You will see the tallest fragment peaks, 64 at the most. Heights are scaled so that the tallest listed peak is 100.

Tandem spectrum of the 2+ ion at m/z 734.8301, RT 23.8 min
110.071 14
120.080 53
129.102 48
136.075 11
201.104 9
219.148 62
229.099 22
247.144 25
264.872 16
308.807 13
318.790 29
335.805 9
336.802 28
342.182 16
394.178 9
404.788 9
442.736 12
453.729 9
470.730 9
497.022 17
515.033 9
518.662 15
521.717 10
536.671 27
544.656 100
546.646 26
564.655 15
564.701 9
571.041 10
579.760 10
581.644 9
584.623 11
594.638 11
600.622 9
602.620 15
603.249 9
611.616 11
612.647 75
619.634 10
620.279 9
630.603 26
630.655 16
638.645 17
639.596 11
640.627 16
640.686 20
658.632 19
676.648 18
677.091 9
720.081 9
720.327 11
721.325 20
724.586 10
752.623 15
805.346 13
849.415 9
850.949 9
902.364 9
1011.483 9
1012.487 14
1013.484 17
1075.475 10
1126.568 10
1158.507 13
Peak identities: immonium H 110.07, immonium F 120.08, immonium Y 136.08, a2+ 219.15, b2+ 247.14, b3+ 394.18, y10-NH3++ 603.25, y6+ 805.35, y7-NH3+ 902.36, y9+ 1075.48
Peptide candidates:
* FVM(ox)GVNHEKYDN (0.90)
Chemical formula: C64H93N17O21S
Precursor error: +0.3 ppm
Share of listed intensity explained: 19%
Bonds covered: 3 of 11
Protein match: Glyceraldehyde-3-phosphate dehydrogenase (GAPDH, P04406)
Residues: 131-142
Observed mass: 1467.646 Da
Order not shown by the fragments: F1-V2, G4-N6, H7-N12

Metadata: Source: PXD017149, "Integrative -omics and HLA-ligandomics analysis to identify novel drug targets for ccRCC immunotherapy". Sample species: Homo sapiens. Conditions of this sample: material: tumor tissue; clinical group: clear cell renal cell carcinoma; extract: HLA class II peptides (Tü39 and L243 immunoprecipitation). No protease was added before measurement. Acquired on LTQ Orbitrap with HCD.